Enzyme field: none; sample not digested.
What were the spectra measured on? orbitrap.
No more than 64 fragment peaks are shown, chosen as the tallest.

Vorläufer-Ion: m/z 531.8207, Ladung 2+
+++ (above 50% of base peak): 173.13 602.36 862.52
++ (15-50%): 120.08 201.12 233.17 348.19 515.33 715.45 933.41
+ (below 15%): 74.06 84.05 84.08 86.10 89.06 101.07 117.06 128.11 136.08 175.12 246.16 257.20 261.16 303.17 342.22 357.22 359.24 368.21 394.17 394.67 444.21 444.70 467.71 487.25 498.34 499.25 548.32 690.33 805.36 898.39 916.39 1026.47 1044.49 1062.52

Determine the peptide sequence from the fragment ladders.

The neutral mass is 1061.627 Da for the 2+ precursor at m/z 531.8207.

Beginning at water plus a proton (19.018), read the y ions from the C-terminus:
y1 175.12: +156.10 = R
y2 246.16: +71.04 = A
y3 359.24: +113.08 = L/I
y? 515.33: +156.09 = tentatively R, or G + V, order unknown
y? 602.36: +87.03 = S
y? 715.45: +113.09 = L/I
y? 862.52: +147.07 = F
Delta mass, final y ion to intact peptide (MH+): 200.11 = tentatively L/I + S, or T + V, order unknown

The b series goes from the N-terminus, and its starting value is a proton (1.007):
b2 201.12: +200.11 = tentatively L/I + S, or T + V, order unknown
b3 348.19: +147.07 = F

So far the sequence reads (200.11 Da)FLS(156.09 Da)LAR, with masses in place of the unread parts. Each L may be isoleucine.

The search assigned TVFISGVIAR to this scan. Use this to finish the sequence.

Gap 200.11 -> TV (200.116)
Gap 156.09 -> GV (156.090)
Whole peptide: calculated 1061.623 Da, measured 1061.627.

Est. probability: 0.99
Assignments:
- y1, 175.12
- y2, 246.16
- y3, 359.24
- y5, 515.33
- y6, 602.36
- y7, 715.45
- y8, 862.52
- b2, 201.12
- b3, 348.19
- a1, 74.06
- a2, 173.13
- internal FI-CO, 233.17
- internal FI, 261.16
- internal ISGV, 357.22
- immonium L/I, 86.10
- immonium F, 120.08